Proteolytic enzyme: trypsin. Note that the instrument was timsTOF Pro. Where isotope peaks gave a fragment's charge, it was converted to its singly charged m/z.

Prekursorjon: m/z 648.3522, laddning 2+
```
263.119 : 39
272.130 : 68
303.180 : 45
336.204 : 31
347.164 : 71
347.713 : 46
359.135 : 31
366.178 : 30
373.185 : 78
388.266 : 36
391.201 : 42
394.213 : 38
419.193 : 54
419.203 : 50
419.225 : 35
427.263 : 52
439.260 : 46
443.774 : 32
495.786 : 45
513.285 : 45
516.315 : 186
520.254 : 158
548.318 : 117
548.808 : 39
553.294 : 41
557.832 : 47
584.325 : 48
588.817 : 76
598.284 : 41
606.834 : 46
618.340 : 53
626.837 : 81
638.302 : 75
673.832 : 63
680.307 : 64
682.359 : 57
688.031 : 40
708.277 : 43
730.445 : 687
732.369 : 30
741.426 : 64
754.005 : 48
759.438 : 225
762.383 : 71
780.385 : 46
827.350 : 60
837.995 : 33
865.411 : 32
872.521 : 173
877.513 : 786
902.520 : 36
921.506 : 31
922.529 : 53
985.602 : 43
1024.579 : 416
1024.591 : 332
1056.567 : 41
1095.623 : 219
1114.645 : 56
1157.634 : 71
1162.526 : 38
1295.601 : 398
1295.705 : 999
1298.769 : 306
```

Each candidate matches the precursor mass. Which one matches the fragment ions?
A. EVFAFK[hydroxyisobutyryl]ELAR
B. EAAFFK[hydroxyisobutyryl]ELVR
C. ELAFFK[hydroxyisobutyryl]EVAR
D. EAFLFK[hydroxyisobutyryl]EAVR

B
The b and y ion matches total 0 for A, 9 for B, 0 for C and 2 for D.

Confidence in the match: 90%
Interpreted peaks: y4 516.315, y5 730.445, y6 877.513, y6^2 439.260, y7 1024.579, y8 1095.623, y8^2 548.318, b4 419.193, b6 780.385, b6-18 762.383, parent 1295.705, int(AFF) 366.178